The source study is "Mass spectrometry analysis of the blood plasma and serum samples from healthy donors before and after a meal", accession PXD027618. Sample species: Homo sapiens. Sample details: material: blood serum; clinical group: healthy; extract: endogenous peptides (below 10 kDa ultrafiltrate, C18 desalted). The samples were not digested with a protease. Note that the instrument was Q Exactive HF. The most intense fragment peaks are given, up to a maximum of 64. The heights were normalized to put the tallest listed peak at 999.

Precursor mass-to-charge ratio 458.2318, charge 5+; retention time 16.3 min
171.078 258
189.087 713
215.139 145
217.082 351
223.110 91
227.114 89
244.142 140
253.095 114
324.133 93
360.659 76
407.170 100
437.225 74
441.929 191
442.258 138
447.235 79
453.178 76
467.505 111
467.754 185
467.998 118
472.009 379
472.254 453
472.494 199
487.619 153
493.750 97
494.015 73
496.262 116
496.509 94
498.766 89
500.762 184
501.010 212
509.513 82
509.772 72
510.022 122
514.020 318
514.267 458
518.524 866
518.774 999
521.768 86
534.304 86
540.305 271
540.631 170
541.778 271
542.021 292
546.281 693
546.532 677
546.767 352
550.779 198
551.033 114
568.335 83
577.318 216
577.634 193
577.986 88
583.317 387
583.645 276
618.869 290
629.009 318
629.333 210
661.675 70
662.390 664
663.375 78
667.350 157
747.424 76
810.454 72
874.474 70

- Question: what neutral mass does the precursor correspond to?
  With 1.00728 as the proton mass, (m/z − 1.00728) × 5 = 2286.123 Da.

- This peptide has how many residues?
  21 residues in total.

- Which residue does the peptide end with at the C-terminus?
  That is valine (V).

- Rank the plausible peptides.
  SEADHEGTHSTKRGHAKSRPV
Assignment confidence: very high, 99%
Could also be: none

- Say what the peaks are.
  189.087,a2+
215.139,y2+
217.082,b2+
324.133,internal ADH
441.929,y12+++
453.178,internal EADH
487.619,y13+++
540.305,y15+++
568.335,y10++
583.317,y16+++
618.869,y11++
629.009,y17+++
662.390,y12++
667.350,y18+++
874.474,y16++

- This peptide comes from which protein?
  Fibrinogen alpha chain (FGA, P02671), residues 609 to 629.

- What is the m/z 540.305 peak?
  m/z: 540.305 | Ion: y15+++ | Description: the last 15 residues (GTHSTKRGHAKSRPV), charge 3+